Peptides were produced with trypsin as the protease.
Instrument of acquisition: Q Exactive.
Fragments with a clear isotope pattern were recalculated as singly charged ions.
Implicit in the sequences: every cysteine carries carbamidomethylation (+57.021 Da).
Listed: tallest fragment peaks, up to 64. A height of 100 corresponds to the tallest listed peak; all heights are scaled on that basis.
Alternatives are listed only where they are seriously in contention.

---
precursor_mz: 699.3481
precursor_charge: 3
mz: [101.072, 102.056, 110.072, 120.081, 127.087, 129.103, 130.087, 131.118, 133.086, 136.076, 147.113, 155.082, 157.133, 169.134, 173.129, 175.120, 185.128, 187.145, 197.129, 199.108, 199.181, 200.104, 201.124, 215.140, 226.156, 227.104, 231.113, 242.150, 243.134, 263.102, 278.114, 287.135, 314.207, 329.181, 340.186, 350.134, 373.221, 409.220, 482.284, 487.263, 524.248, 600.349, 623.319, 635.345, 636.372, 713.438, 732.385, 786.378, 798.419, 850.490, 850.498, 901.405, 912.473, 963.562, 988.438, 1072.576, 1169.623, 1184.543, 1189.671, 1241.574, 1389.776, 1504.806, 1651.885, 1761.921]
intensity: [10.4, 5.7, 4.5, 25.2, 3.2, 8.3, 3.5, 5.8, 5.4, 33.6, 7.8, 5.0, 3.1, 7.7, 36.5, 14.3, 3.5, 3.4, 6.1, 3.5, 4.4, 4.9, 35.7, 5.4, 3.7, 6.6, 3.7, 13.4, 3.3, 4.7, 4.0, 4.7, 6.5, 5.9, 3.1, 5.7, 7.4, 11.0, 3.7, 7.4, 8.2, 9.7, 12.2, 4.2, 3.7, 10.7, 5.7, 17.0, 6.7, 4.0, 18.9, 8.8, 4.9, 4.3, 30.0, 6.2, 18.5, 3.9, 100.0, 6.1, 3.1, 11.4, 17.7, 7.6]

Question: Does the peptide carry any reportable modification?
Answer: No modifications to list.

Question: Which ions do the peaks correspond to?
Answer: {"101.072": "imm. Q", "120.081": "imm. F", "136.076": "imm. Y", "175.120": "y1", "200.104": "b2", "287.135": "b3", "329.181": "int(QSL)", "350.134": "int(DSF)", "409.220": "y3", "524.248": "y4", "623.319": "y5", "786.378": "y6", "901.405": "y7", "912.473": "b9", "988.438": "y8", "1184.543": "y10", "1241.574": "y11"}

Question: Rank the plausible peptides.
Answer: AQSLQVDLGPVSDYVDSFR
Posterior probability: 0.99
Competing matches: none

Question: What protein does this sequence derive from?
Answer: aspartate--tRNA ligase (Tb06.28P18.1030, Q585M3), residues 501 to 519.